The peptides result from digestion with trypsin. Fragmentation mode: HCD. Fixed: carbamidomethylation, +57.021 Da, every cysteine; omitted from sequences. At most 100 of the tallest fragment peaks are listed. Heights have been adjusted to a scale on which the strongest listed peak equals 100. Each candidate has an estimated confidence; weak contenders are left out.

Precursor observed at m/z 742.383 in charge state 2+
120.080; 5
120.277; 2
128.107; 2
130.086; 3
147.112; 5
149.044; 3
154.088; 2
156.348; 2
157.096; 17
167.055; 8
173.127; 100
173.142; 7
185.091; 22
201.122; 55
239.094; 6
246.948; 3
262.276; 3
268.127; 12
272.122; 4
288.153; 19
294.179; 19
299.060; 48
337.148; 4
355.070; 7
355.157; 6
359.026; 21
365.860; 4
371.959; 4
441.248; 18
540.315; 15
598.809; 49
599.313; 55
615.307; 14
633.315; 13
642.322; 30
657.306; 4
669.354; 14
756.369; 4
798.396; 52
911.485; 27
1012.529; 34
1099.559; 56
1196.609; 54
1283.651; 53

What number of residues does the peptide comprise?
Number of residues: 13.

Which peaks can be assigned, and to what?
mz,ion
147.112,y1 +K
294.179,y2 +F
441.248,y3 +F
540.315,y4 +V
669.354,y5 +E
798.396,y6 +E
911.485,y7 +I
1012.529,y8 +T
1099.559,y9 +S
1196.609,y10 +P
598.809,y10++
1283.651,y11 +S
642.322,y11++
201.122,b2 +SI
288.153,b3 +S
130.086,y1-NH3
633.315,y11-H2O++
173.127,a2
157.096,SP-CO internal
185.091,SP internal
272.122,SPS internal
657.306,PSTIEE internal
120.080,Imm-F
599.313,y10++ isotope

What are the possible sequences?
SISPSTIEEVFFK
Probability: 0.99
Alternative assignments: none in contention

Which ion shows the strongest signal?
m/z 173.127 corresponds to a2, i.e. the first 2 residues (SI), charge 1+, minus CO.